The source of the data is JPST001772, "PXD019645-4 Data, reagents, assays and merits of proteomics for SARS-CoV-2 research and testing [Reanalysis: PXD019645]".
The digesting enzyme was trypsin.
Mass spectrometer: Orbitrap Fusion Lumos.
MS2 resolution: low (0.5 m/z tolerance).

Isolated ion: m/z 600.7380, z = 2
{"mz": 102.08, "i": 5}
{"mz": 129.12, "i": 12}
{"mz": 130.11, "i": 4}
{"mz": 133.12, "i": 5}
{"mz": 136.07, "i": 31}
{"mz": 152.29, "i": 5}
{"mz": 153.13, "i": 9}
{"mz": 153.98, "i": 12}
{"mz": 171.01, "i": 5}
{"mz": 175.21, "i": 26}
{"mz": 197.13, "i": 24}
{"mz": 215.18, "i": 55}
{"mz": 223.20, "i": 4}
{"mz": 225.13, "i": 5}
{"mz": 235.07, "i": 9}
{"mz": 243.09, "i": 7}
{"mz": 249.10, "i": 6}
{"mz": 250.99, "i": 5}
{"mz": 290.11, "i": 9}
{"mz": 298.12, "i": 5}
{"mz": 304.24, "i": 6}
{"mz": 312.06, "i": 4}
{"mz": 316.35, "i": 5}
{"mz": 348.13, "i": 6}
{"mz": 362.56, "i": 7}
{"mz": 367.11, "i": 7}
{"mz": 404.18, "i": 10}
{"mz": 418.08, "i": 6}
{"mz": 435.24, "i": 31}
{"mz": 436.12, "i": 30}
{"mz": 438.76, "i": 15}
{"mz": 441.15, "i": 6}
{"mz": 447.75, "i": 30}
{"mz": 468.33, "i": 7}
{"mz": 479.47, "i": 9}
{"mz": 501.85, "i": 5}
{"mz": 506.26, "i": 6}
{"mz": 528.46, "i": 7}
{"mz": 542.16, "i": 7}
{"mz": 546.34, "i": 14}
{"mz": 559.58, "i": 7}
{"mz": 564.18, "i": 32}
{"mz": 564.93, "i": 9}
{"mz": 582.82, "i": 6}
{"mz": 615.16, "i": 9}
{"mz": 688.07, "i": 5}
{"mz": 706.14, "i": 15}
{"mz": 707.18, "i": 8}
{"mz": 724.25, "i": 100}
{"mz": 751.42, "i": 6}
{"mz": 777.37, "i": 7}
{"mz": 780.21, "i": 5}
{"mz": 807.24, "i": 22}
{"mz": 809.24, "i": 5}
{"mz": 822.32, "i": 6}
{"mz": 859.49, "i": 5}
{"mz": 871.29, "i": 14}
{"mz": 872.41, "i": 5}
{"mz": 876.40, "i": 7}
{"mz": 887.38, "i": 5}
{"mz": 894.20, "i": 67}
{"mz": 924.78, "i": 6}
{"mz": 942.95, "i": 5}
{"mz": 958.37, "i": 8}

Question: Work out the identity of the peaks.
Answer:
* 724.25 = y5
* 215.18 = a2
* 564.18 = y4
* 435.24 = y3
* 175.21 = y1
* 871.29 = y6
* 546.34 = y4-H2O
* 958.37 = y7
* 243.09 = b2
* 304.24 = y2
* 225.13 = b2-H2O
* 102.08 = a1
* 872.41 = y6 13C

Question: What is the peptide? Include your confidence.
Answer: ELSM[+15.9949]C[+57.0215]EMER [near certain]

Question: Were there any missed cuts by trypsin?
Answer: It has none.